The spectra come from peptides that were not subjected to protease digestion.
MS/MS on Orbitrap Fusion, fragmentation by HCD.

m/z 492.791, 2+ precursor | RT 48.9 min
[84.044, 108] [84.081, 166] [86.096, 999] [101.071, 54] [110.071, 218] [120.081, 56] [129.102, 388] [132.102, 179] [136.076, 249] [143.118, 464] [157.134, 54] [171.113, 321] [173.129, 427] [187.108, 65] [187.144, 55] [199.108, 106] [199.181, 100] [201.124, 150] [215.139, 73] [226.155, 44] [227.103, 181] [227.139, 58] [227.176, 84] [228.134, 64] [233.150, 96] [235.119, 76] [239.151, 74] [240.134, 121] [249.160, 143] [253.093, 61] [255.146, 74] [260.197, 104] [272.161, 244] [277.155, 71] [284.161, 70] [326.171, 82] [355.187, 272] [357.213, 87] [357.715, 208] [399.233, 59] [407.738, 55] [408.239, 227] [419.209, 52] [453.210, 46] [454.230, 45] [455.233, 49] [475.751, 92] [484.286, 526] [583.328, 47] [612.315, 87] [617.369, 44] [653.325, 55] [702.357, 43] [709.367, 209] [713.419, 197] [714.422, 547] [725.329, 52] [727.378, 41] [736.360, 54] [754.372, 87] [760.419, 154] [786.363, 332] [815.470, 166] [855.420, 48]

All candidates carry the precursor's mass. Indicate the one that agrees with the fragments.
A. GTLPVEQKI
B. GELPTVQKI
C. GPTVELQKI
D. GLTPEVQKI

Option D. Totals of matched b and y ions: 5 for A, 2 for B, 2 for C and 7 for D.

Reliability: 85%
Annotated peaks:
* 84.044 = imm E-H2O
* 84.081 = imm K-NH3
* 86.096 = imm L/I
* 101.071 = imm Q
* 132.102 = y1
* 143.118 = a2
* 171.113 = b2
* 260.197 = y2
* 272.161 = b3
* 326.171 = int. PEV
* 357.213 = y6^2
* 407.738 = y7^2
* 454.230 = int. PEVQ
* 713.419 = y6